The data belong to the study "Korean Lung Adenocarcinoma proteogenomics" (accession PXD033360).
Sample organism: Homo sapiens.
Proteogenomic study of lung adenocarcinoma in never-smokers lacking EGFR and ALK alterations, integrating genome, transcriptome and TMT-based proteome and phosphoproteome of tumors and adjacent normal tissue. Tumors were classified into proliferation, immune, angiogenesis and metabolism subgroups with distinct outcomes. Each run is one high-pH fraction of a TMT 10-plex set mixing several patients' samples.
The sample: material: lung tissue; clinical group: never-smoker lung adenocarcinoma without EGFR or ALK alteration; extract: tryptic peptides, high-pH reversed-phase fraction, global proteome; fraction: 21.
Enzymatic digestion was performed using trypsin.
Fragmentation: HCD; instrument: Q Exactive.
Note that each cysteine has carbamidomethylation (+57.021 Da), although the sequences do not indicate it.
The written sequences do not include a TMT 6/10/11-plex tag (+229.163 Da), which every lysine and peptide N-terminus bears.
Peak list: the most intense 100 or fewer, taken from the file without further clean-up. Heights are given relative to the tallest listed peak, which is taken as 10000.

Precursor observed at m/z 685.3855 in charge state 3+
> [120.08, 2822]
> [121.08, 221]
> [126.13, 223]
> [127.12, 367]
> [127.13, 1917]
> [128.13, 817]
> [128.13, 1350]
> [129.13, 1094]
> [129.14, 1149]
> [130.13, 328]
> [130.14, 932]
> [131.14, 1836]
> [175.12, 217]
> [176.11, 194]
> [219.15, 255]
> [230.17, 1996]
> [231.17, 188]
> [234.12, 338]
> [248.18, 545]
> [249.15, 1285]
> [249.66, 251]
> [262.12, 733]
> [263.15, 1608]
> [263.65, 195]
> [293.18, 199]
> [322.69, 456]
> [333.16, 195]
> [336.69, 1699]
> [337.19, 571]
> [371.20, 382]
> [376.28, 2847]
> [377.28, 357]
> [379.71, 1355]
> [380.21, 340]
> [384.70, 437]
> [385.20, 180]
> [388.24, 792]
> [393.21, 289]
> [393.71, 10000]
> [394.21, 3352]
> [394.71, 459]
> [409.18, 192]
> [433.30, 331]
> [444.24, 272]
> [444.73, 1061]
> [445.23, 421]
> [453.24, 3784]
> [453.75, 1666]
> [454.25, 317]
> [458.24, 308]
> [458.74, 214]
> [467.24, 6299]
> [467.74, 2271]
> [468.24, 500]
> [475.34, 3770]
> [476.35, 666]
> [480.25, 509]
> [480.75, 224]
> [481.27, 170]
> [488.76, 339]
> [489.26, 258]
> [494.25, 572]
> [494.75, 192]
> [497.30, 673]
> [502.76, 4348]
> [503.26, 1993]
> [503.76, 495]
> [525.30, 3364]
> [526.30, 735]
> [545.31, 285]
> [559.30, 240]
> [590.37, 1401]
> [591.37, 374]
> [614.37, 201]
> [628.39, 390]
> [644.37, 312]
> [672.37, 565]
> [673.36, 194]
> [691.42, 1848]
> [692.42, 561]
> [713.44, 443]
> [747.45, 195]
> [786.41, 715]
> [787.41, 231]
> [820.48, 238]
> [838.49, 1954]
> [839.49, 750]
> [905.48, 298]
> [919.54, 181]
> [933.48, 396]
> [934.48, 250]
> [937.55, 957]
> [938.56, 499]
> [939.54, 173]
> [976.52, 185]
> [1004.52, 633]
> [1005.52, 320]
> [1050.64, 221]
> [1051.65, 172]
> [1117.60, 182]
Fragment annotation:
y1: 376.28
y2: 475.34
y3: 590.37
y4: 691.42
y5: 838.49
y6: 937.55
y7: 1050.64
b2: 388.24
b3: 525.30
b3++: 263.15
b4: 672.37
b4++: 336.69
b5: 786.41
b5++: 393.71
b6: 933.48
b6++: 467.24
b7: 1004.52
b7++: 502.76
b8: 1117.60
b8++: 559.30
y5-H2O: 820.48
y6-H2O: 919.54
b5-H2O++: 384.70
b6-H2O++: 458.24
b7-NH3++: 494.25
b10-H2O++: 673.36
a3: 497.30
a4: 644.37
a6: 905.48
a7: 976.52
int. FN-CO: 234.12
int. FN: 262.12
int. NFA: 333.16
int. FNF: 409.18
F immonium: 120.08
tag ion: 230.17
tag reporter: 126.13
tag reporter: 127.12
tag reporter: 127.13
tag reporter: 128.13
tag reporter: 128.13
tag reporter: 129.13
tag reporter: 129.14
tag reporter: 130.13
tag reporter: 130.14
tag reporter: 131.14
F immonium isotope: 121.08
tag ion isotope: 231.17
b3++ isotope: 263.65
b4++ isotope: 337.19
y1 isotope: 377.28
b5-H2O++ isotope: 385.20
b5++ isotope: 394.21
b5++ 2nd isotope: 394.71
b6-H2O++ isotope: 458.74
b6++ isotope: 467.74
b6++ 2nd isotope: 468.24
y2 isotope: 476.35
b7-NH3++ isotope: 494.75
b7++ isotope: 503.26
b7++ 2nd isotope: 503.76
b3 isotope: 526.30
y3 isotope: 591.37
y4 isotope: 692.42
b5 isotope: 787.41
y5 isotope: 839.49
b6 isotope: 934.48
y6 isotope: 938.56
b7 isotope: 1005.52
y7 isotope: 1051.65
Peptide call: GTHFNFAIVFTDVK
Chance of being right: 99%
PTMs: only the fixed ones
Molecular formula: C92[13C]8H150N20[15N]2O24
Precursor error: -2.7 ppm
Bond coverage: 12 of 13
From protein: Histone deacetylase complex subunit SAP18 (SAP18, O00422)
Protein positions: 84-97
Measured neutral mass: 2053.135 Da
Order not fixed by the main ion series: G1-T2